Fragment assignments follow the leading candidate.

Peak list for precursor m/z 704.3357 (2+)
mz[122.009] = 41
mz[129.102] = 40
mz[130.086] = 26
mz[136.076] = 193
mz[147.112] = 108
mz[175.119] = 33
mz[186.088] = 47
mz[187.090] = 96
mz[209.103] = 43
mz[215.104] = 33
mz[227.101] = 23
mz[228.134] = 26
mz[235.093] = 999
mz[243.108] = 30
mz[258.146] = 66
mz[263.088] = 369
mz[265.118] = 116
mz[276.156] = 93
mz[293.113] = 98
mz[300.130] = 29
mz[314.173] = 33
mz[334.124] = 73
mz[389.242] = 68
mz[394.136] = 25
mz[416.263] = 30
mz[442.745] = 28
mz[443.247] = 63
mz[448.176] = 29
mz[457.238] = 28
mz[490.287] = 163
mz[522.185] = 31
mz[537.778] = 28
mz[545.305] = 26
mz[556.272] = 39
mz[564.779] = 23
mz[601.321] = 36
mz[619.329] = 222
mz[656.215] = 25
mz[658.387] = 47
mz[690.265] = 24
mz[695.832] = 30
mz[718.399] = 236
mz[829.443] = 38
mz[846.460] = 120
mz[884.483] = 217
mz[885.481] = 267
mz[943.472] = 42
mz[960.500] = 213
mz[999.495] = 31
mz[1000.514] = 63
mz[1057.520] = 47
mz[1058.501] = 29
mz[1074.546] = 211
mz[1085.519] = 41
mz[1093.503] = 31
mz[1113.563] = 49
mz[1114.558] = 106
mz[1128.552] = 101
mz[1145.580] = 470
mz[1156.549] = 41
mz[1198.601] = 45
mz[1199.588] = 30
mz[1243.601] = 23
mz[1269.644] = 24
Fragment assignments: a1+ at 122.01 | y1-H2O+ at 129.10 | y1-NH3+ at 130.09 | y1+ at 147.11 | internal AN at 186.09 | internal QV at 228.13 | a2+ at 235.09 | internal NQ at 243.11 | y2-H2O+ at 258.15 | b2+ at 263.09 | y2+ at 276.16 | internal ANN at 300.13 | b3+ at 334.12 | y3+ at 389.24 | internal VETL at 443.25 | b4+ at 448.18 | y4+ at 490.29 | y9++ at 537.78 | y10-NH3++ at 564.78 | y5-H2O+ at 601.32 | y5+ at 619.33 | b6+ at 690.27 | p-NH3++ at 695.83 | y6+ at 718.40 | y7-NH3+ at 829.44 | y7+ at 846.46 | y8-NH3+ at 943.47 | y8+ at 960.50 | y9-NH3+ at 1057.52 | y9+ at 1074.55 | y10-NH3+ at 1128.55 | y10+ at 1145.58
Rank 1: C[Methylthio]IANNQVETLEK - secure
Cleavages seen: 10 of 11 | From protein: Leucine-rich PPR motif-containing protein, mitochondrial (Lrpprc, Q5SGE0) | Location: 929-940 | Taxon: Rattus norvegicus | Neutral mass: 1406.657 Da

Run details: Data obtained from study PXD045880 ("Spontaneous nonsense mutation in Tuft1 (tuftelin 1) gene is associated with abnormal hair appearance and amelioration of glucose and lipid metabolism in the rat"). Derived from Rattus norvegicus. Recorded for this sample: strain: BXH6 recombinant inbred; material: liver; genotype: Tuft1 nonsense mutant. Proteolysis was carried out with trypsin. Instrument: Orbitrap Exploris 480 (fragmentation by HCD).